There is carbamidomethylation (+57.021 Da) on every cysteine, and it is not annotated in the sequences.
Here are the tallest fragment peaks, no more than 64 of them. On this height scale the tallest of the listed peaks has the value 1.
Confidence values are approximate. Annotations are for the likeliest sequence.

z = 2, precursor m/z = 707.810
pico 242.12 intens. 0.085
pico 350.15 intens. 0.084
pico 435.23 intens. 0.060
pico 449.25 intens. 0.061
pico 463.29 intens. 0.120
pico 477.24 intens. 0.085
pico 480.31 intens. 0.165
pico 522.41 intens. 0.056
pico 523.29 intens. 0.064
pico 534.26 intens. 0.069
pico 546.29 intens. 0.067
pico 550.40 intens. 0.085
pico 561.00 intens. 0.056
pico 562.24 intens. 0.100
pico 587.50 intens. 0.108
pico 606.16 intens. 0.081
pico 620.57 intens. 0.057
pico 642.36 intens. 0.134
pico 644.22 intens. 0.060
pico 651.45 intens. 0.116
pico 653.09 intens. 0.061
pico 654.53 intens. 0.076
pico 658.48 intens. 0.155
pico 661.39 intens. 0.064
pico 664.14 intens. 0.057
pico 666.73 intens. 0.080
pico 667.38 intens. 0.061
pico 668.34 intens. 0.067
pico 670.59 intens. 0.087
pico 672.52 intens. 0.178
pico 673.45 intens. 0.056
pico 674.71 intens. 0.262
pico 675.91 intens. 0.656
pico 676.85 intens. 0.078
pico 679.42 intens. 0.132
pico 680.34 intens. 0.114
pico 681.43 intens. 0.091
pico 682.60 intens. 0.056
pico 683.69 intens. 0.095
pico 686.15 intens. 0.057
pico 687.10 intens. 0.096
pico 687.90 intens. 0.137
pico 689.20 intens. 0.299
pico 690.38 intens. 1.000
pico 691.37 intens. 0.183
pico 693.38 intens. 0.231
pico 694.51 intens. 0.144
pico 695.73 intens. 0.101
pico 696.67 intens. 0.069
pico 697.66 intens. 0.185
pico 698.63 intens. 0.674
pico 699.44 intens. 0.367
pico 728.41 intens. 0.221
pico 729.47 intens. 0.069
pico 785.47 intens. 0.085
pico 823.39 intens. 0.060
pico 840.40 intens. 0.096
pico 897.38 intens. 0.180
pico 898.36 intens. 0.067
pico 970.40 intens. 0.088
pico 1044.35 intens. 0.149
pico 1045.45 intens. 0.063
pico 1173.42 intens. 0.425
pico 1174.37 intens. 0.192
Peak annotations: 477.24 y4+, 606.16 y5+, 693.38 y6+, 840.40 y7+, 897.38 y8+, 449.25 y8++, 1044.35 y9+, 1173.42 y10+, 587.50 y10++, 651.45 y11++, 242.12 b2+, 823.39 y7-NH3+, 698.63 prec-H2O++, 898.36 y8+ isotope, 1045.45 y9+ isotope, 1174.37 y10+ isotope
Match: LQEM(ox)GFSENESK, probability 0.99
Formula: C58H91N15O24S; Monoisotopic mass: 1413.6082 Da; Backbone bonds with an ion: 8 of 11; Precursor neutral mass: 1413.605 Da

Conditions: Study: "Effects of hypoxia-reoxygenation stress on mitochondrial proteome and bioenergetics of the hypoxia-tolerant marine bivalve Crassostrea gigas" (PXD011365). Organism: Magallana gigas. The sample: material: gill mitochondria; extract: phosphoprotein-enriched mitochondrial proteins. The digesting enzyme was trypsin. Low-resolution MS/MS; allow 0.5 m/z on fragment masses.